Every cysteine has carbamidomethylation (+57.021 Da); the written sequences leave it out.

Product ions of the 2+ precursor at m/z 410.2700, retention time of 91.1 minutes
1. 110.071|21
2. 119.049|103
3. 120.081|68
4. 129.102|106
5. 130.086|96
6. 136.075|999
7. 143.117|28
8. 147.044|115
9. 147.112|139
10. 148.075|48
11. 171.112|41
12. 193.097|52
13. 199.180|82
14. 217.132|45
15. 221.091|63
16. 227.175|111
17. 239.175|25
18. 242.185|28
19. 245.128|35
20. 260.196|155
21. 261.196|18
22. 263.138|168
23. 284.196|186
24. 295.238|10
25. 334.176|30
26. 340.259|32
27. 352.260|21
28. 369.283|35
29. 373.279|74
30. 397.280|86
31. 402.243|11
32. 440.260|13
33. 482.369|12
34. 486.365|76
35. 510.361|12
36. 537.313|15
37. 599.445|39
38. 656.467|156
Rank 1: YGILLLK (firm, 99%)
Formula: C41H70N8O9
Precursor error: -1.4 ppm
Intensity explained: 77%
Cleavages seen: 6 of 6
Residues the ladder does not order: none
Peak annotations: 129.102 [y1-H2O+] | 130.086 [y1-NH3+] | 136.075 [imm(Y)] | 143.117 [int GI-CO] | 147.112 [y1+] | 171.112 [int GI] | 193.097 [a2+] | 199.180 [int IL-CO] | 221.091 [b2+] | 227.175 [int IL] | 242.185 [y2-H2O+] | 260.196 [y2+] | 284.196 [int GIL] | 334.176 [b3+] | 340.259 [int ILL] | 373.279 [y3+] | 397.280 [int GILL] | 486.365 [y4+] | 599.445 [y5+] | 656.467 [y6+]

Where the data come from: Protease for the digest: trypsin. The measurements used Q Exactive as the mass spectrometer and HCD for fragmentation.